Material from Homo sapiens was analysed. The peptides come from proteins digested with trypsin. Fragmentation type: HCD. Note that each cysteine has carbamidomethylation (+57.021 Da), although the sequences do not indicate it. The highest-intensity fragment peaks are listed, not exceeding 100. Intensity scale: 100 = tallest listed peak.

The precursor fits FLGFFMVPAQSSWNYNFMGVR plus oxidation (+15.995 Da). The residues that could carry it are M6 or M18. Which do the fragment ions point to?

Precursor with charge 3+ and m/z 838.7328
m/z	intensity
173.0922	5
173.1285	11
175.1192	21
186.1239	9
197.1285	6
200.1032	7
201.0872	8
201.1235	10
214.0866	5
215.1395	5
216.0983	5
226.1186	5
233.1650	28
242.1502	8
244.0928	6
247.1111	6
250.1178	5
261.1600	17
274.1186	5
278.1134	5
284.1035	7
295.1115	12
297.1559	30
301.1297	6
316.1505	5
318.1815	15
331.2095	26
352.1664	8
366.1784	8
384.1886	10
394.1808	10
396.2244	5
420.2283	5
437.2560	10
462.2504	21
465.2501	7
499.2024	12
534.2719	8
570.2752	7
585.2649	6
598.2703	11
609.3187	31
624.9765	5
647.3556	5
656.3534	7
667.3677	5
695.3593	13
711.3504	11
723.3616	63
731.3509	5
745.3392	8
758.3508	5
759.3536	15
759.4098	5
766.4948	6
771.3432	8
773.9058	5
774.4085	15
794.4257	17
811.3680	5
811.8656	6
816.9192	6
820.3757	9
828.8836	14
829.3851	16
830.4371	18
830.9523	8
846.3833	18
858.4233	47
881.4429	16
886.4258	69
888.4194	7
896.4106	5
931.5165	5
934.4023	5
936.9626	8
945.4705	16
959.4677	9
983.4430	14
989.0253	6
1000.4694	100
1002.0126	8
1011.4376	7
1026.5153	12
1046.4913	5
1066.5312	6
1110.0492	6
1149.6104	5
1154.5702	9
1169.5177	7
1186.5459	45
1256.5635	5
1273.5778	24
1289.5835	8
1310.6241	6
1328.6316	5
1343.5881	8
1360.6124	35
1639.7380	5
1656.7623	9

FLGFFM(ox)VPAQSSWNYNFMGVR, modified at M6. There is a fit between y6+ at 723.3616, b7+ at 858.4233 and y8+ at 1000.4694 and M6, and none between y6+ at 723.3616, b7+ at 858.4233 and y8+ at 1000.4694 and M18.

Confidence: very high
Annotated peaks: y1+ = 175.1192, internal VP = 197.1285, internal AQ = 200.1032, internal QS = 216.0983, a2+ = 233.1650, internal M(ox)V = 247.1111, internal NY-CO = 250.1178, b2+ = 261.1600, internal SW = 274.1186, internal NY = 278.1134, internal FM(ox) = 295.1115, internal PAQ = 297.1559, internal WN = 301.1297, b3+ = 318.1815, y3+ = 331.2095, internal GFF = 352.1664, internal PAQS = 384.1886, internal FM(ox)V = 394.1808, internal VPAQ = 396.2244, a4+ = 437.2560, y4+ = 462.2504, b4+ = 465.2501, internal GFFM(ox) = 499.2024, y9-NH3++ = 585.2649, y5+ = 609.3187, b6-CH4SO+ = 695.3593, y6+ = 723.3616, b6+ = 759.3536, b7-CH4SO+ = 794.4257, y14-NH3++ = 820.3757, y14++ = 828.8836, y14++ M+1 = 829.3851, b7+ = 858.4233, y7+ = 886.4258, y8-NH3+ = 983.4430, y8+ = 1000.4694, b9+ = 1026.5153, b10+ = 1154.5702, y9-NH3+ = 1169.5177, y9+ = 1186.5459, y10-NH3+ = 1256.5635, y10+ = 1273.5778, b12-H2O+ = 1310.6241, b12+ = 1328.6316, y11-NH3+ = 1343.5881, y11+ = 1360.6124, y14-NH3+ = 1639.7380, y14+ = 1656.7623